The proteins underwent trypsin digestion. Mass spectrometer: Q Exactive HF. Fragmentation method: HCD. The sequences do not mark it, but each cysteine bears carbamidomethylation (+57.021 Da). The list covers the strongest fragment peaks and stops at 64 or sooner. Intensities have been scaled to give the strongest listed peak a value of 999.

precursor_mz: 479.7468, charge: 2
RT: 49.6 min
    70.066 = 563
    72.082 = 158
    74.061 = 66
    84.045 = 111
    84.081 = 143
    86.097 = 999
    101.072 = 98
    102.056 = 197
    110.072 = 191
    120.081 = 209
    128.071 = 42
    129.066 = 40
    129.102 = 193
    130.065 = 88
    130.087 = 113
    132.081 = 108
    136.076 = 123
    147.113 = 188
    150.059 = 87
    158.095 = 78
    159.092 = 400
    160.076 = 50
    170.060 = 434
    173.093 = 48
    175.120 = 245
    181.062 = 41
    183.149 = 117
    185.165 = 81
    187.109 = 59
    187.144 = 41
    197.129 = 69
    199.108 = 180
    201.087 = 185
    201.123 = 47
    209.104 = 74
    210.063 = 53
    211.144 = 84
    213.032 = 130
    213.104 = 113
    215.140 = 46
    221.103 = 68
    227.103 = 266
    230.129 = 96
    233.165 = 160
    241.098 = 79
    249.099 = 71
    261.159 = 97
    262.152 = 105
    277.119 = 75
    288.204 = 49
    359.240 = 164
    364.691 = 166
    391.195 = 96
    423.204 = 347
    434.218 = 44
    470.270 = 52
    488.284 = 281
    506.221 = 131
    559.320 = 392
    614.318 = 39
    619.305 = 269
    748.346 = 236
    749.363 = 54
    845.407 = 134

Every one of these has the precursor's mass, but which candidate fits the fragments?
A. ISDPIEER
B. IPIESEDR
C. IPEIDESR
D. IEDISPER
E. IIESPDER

C, i.e. IPEIDESR. Per candidate, the matched b and y ions number 4 for A, 6 for B, 9 for C, 3 for D and 3 for E.

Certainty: secure
Assigned peaks:
175.120 → y1+
262.152 → y2+
391.195 → y3+
506.221 → y4+
619.305 → y5+
748.346 → y6+
845.407 → y7+
423.204 → y7++
211.144 → b2+
158.095 → y1-NH3+
183.149 → a2+
70.066 → immonium P
84.045 → immonium E-H2O
86.097 → immonium L/I
102.056 → immonium E